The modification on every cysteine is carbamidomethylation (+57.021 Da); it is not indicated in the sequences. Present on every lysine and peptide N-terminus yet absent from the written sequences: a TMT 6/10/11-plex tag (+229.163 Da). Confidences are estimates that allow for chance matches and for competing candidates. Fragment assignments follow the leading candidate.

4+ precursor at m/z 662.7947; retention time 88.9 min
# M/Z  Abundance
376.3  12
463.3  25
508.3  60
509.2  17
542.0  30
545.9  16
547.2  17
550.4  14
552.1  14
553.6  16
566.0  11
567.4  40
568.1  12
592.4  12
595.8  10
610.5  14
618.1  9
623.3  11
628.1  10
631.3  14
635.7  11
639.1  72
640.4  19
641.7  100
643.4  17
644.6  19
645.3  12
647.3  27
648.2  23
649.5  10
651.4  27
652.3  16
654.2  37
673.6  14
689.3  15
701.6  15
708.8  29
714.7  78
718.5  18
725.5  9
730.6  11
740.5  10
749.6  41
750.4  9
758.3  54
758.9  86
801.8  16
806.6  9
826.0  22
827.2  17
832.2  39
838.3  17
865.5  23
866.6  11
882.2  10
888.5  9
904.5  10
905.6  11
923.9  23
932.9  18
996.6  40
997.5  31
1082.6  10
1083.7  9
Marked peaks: 508.3 is b2 | 509.2 is b2 iso1 | 547.2 is y5 | 567.4 is b7(2+) | 595.8 is y11(2+) | 648.2 is y6 | 714.7 is y19(3+) | 758.3 is y14(2+) | 865.5 is b5 | 866.6 is b5 iso1 | 996.6 is b6 | 997.5 is b6 iso1
Rank 1: YDPLFMHPDLSCGTHTSSCGH (prob. 0.99)
Mods: only the fixed ones
Precursor error: +1.5 ppm
Backbone bonds with an ion: 7 of 20
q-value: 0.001
Source protein: E3 ubiquitin-protein ligase UBR2 (UBR2, Q8IWV8)
Protein's organism: Homo sapiens
Precursor neutral mass: 2647.150 Da

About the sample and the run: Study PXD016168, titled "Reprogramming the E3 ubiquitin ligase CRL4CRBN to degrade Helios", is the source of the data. Sample origin: Homo sapiens. The sample: run type: fraction series; strain: Jurkat; material: cells; health: T-cell acute lymphoblastic leukemia cell line; time: 4 hours; tmt channels: vehicle (DMSO) x3, ALV1 1 µM, ALV2 1 µM; fraction: 8. For digestion, trypsin was used. Run on Orbitrap Fusion Lumos, fragmented with CID. MS2 resolution: low (0.5 m/z tolerance).